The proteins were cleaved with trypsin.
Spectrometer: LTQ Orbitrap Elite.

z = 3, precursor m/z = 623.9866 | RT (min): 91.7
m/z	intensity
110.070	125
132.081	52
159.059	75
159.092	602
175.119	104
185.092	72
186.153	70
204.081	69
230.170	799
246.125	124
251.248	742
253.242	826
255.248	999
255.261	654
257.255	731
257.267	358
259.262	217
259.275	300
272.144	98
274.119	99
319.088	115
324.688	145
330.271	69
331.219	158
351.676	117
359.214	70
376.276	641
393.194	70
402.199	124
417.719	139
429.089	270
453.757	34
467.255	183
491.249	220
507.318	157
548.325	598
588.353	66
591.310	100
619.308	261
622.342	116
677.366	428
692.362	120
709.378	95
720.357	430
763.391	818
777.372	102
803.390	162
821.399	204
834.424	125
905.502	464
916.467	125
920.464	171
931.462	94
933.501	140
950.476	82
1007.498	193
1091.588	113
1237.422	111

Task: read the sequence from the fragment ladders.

Given a precursor m/z of 623.9866 and a charge of 3+, the neutral mass equals 1868.938 Da.

Start at 19.018 (water plus a proton) and follow the y series from the C-terminus:
y1 376.276: +357.258 = K(+229.16)
y3 548.325: +172.049 = a gap (could be D + G, in either order)
y4 677.366: +129.041 = E
y6 950.476: +273.110 = a gap (could be C(+57.02) + L/I, or S + W, in either order)
Subtract the last y ion from the whole peptide (MH+): 919.47 = residues not identified by this step

b series (read from the N-terminus; start 1.007, a proton):
b1 331.219: +330.212 = T with the terminal +229.16
b2 491.249: +160.030 = C(+57.02)
b3 619.308: +128.059 = Q
b4 720.357: +101.049 = T
b5 821.399: +101.042 = T
b6 920.464: +99.065 = V
b7 1007.498: +87.034 = S

From b 1007.498, y 677.366 and the neutral mass: 186.09 = W

That gives (+229.16)-TC(+57.02)QTTVSWE<172.049>K(+229.16); these steps do not settle the rest.

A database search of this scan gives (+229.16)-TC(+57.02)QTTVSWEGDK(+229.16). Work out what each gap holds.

GD accounts for the 172.049 gap (calc. 172.048).
Whole peptide: calculated 1868.934 Da, measured 1868.938.

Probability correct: 99%
Annotation: 159.092 = imm W, 230.170 = tag ion, 331.219 = b1, 376.276 = y1, 491.249 = b2, 548.325 = y3, 591.310 = a3, 619.308 = b3, 677.366 = y4, 692.362 = a4, 720.357 = b4, 803.390 = b5-H2O, 821.399 = b5, 920.464 = b6, 950.476 = y6, 1007.498 = b7